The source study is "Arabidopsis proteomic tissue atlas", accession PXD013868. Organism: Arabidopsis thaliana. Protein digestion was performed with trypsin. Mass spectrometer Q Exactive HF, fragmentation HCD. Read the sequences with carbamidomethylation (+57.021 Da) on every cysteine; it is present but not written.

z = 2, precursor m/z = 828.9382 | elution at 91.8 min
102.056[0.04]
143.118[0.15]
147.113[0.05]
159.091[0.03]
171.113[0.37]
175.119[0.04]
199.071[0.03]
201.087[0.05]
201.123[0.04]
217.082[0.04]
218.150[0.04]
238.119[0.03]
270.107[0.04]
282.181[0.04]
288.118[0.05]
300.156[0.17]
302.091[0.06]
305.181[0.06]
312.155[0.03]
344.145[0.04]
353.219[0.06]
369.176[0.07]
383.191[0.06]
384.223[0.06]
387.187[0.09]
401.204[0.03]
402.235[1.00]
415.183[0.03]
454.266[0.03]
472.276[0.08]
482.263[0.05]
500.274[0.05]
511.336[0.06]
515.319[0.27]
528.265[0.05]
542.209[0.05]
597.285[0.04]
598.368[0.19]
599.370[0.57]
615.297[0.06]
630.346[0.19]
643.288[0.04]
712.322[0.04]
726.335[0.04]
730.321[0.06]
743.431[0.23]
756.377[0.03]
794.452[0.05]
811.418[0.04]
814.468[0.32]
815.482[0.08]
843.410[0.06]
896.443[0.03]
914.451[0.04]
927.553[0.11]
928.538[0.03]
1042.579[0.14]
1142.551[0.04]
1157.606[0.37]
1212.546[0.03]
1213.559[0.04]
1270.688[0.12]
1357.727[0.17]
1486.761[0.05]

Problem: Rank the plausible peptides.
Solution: {"VAESLDDLALDIPSAK": 0.99}

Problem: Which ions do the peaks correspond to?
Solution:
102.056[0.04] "immonium E"
143.118[0.15] "a2+"
147.113[0.05] "y1+"
159.091[0.03] "n/a"
171.113[0.37] "b2+"
175.119[0.04] "n/a"
199.071[0.03] "int ES-H2O"
201.087[0.05] "int AE"
201.123[0.04] "y2-NH3+"
217.082[0.04] "int ES"
218.150[0.04] "y2+"
238.119[0.03] "n/a"
270.107[0.04] "int AES-H2O"
282.181[0.04] "n/a"
288.118[0.05] "int AES"
300.156[0.17] "b3+"
302.091[0.06] "n/a"
305.181[0.06] "y3+"
312.155[0.03] "n/a"
344.145[0.04] "int LDD"
353.219[0.06] "n/a"
369.176[0.07] "b4-H2O+"
383.191[0.06] "n/a"
384.223[0.06] "y4-H2O+"
387.187[0.09] "b4+"
401.204[0.03] "int AESL"
402.235[1.00] "y4+"
415.183[0.03] "int DDLA"
454.266[0.03] "n/a"
472.276[0.08] "a5+"
482.263[0.05] "b5-H2O+"
500.274[0.05] "b5+"
511.336[0.06] "n/a"
515.319[0.27] "y5+"
528.265[0.05] "n/a"
542.209[0.05] "n/a"
597.285[0.04] "b6-H2O+"
598.368[0.19] "n/a"
599.370[0.57] "n/a"
615.297[0.06] "b6+"
630.346[0.19] "y6+"
643.288[0.04] "n/a"
712.322[0.04] "b7-H2O+"
726.335[0.04] "n/a"
730.321[0.06] "b7+"
743.431[0.23] "y7+"
756.377[0.03] "n/a"
794.452[0.05] "n/a"
811.418[0.04] "n/a"
814.468[0.32] "y8+"
815.482[0.08] "n/a"
843.410[0.06] "b8+"
896.443[0.03] "b9-H2O+"
914.451[0.04] "b9+"
927.553[0.11] "y9+"
928.538[0.03] "n/a"
1042.579[0.14] "y10+"
1142.551[0.04] "b11+"
1157.606[0.37] "y11+"
1212.546[0.03] "n/a"
1213.559[0.04] "n/a"
1270.688[0.12] "y12+"
1357.727[0.17] "y13+"
1486.761[0.05] "y14+"

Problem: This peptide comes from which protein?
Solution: MA3 DOMAIN-CONTAINING TRANSLATION REGULATORY FACTOR 1 (MRF1, Q94BR1), residues 366 to 381 (not unique: other genes encoding it, 1).

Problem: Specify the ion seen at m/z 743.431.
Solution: Identity of m/z 743.431: y7+ - the last 7 residues (LDIPSAK), charge 1+.

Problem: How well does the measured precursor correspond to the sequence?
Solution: Since the calculated m/z is 828.9382, the error works out to 0.0 ppm.